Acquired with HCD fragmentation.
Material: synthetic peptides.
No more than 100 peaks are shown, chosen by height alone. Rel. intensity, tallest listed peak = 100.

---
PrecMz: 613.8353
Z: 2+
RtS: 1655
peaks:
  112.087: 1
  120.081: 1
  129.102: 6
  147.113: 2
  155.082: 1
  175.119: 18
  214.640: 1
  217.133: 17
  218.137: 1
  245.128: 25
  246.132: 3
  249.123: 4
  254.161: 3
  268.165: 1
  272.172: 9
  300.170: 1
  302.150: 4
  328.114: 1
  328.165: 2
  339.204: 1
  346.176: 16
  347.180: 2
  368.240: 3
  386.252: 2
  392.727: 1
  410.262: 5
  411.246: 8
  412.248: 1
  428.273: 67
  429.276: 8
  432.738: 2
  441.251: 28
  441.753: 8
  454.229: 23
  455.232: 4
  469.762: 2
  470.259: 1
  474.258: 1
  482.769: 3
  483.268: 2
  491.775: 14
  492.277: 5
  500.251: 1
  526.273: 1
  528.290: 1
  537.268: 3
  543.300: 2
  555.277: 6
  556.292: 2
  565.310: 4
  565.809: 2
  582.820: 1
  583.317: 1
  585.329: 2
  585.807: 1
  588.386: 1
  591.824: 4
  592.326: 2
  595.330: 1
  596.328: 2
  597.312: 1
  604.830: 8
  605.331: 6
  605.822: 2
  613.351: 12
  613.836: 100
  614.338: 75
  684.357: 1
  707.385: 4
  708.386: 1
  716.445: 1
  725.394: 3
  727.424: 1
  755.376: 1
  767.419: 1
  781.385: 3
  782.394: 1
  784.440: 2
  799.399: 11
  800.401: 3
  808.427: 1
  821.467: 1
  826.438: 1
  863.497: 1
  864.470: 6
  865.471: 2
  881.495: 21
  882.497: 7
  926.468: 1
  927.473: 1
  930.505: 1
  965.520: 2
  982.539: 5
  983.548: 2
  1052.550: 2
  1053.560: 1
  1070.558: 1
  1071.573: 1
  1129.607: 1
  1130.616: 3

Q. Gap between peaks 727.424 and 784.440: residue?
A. The separation is 57.016, consistent with glycine (G) at residue mass 57.021.

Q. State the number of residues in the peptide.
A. 11 residues in total.

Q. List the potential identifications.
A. PFTPGLADPRR - 0.99

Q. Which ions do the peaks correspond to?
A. Imm-R-NH3 at 112.087, Imm-F at 120.081, int(PG) at 155.082, y1 at 175.119, a2 at 217.133, a2 isotope at 218.137, b2 at 245.128, b2 isotope at 246.132, int(FT) at 249.123, int(PR) at 254.161, int(PGL) at 268.165, b3-H2O at 328.165, int(PGLA) at 339.204, b3 at 346.176, b3 isotope at 347.180, y7++ at 392.727, y3-H2O at 410.262, y3-NH3 at 411.246, y3-NH3 isotope at 412.248, y3 at 428.273, y3 isotope at 429.276, y8-NH3++ at 432.738, y8++ at 441.251, y8++ isotope at 441.753, int(PGLAD) at 454.229, int(PGLAD) isotope at 455.232, y9-H2O++ at 482.769, y9-H2O++ isotope at 483.268, y9++ at 491.775, y9++ isotope at 492.277, b5 at 500.251, y4-NH3 at 526.273, y4 at 543.300, y10++ at 565.310, y10++ isotope at 565.809, b6-H2O at 595.330, y5-H2O at 596.328, y5-NH3 at 597.312, parent-H2O++ at 604.830, parent-H2O++ isotope at 605.331, parent++ at 613.836, parent++ isotope at 614.338, y6 at 727.424, y7-NH3 at 767.419, b8-H2O at 781.385, b8-H2O isotope at 782.394, y7 at 784.440, b8 at 799.399, b8 isotope at 800.401, y8-NH3 at 864.470, y8-NH3 isotope at 865.471, y8 at 881.495, y8 isotope at 882.497, y9-NH3 at 965.520, y9 at 982.539, y9 isotope at 983.548, b10 at 1052.550, y10 at 1129.607
Looks chimeric with: PDDALQTALKR [z=2] - b3 at 328.114, y5 at 588.386, y6 at 716.445, b10 at 1053.560, y10 at 1130.616